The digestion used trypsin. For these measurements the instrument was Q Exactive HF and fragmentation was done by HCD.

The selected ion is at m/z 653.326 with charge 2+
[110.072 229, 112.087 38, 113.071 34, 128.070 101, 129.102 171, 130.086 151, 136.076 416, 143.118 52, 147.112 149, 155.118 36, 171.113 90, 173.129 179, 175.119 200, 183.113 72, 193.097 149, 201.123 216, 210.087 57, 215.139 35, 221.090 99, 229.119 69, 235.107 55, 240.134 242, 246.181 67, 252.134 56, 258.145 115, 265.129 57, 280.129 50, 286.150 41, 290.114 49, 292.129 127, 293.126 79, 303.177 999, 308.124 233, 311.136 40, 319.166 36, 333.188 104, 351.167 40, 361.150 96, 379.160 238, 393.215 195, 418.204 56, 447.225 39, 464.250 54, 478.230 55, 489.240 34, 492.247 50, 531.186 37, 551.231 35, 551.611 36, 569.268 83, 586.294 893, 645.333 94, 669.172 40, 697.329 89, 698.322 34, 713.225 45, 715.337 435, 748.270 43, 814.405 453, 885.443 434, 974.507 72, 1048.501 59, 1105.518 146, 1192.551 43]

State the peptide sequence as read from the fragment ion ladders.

The precursor ion at m/z 653.326 carries charge 2+, so its neutral mass is 1304.637 Da.

y series, read from the C-terminus, starting from water plus a proton (19.018):
y1 175.119: +156.101 = R
y2 303.177: +128.058 = Q
y3 418.204: +115.027 = D
y4 489.240: +71.036 = A
y5 586.294: +97.054 = P
y6 715.337: +129.043 = E
y7 814.405: +99.068 = V
y8 885.443: +71.038 = A
y9 1048.501: +163.058 = Y
y10 1105.518: +57.017 = G
y11 1192.551: +87.033 = S
Last y ion to MH+: 113.09 = L/I

b ladder, starting at 1.007 for a proton, read from the N-terminus:
b2 201.123: +200.116 = maybe L/I + S, or T + V; order not shown
b3 258.145: +57.022 = G
b5 492.247: +234.102 = maybe A + Y, or F + S, or H + P; order not shown

Record: peptide LSGYAVEPADQR, matched; mass 1304.636 Da, calculated. The steps do not tell L from I, so the letters chosen there are not shown by the ladders.

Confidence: very high
Assigned peaks:
y1 175.119
y2 303.177
y3 418.204
y4 489.240
y5 586.294
y6 715.337
y7 814.405
y8 885.443
y9 1048.501
y10 1105.518
y11 1192.551
b2 201.123
b3 258.145
b5 492.247
y2-NH3 286.150
y5-NH3 569.268
y6-H2O 697.329
b2-H2O 183.113
b3-H2O 240.134
a2 173.129
a5 464.250
internal-AV-CO 143.118
internal-AV 171.113
internal-GY-CO 193.097
internal-GY 221.090
internal-VE 229.119
internal-YA 235.107
internal-SGY-H2O 290.114
internal-GYA 292.129
internal-SGY 308.124
internal-SGYA 379.160
immonium R-NH3 112.087
immonium Y 136.076